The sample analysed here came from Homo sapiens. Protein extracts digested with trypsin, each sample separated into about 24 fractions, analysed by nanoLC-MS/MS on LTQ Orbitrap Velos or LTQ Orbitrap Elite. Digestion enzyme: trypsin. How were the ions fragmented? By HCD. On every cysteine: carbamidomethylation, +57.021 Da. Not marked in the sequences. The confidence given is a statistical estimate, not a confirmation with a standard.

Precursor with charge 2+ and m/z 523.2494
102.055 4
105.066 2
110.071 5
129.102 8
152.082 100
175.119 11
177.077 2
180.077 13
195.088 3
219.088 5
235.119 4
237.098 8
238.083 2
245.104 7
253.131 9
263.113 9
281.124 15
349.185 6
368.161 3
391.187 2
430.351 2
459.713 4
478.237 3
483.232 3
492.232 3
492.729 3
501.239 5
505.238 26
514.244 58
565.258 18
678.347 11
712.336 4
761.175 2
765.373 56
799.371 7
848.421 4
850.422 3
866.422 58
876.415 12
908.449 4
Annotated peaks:
175.119  y1 +R
349.185  y3 +SS
565.258  y5 +SE
678.347  y6 +I
765.373  y7 +S
866.422  y8 +T
180.077  b1 +(ac)-H
281.124  b2 +T
368.161  b3 +S
263.113  b2-H2O
152.082  a1
253.131  a2
514.244  prec-H2O++
102.055  imm E
110.071  imm H
What it could be:
  (ac)-HTSISESSR	99%
PTMs: acetylation on the N-terminus; Elemental formula: C41H68N14O18; Share of listed intensity explained: 75%; Protein match: Utrophin (UTRN, P46939); Protein positions: 823-831; Measured neutral mass: 1044.484 Da; Stretches of unproven order: S5-E6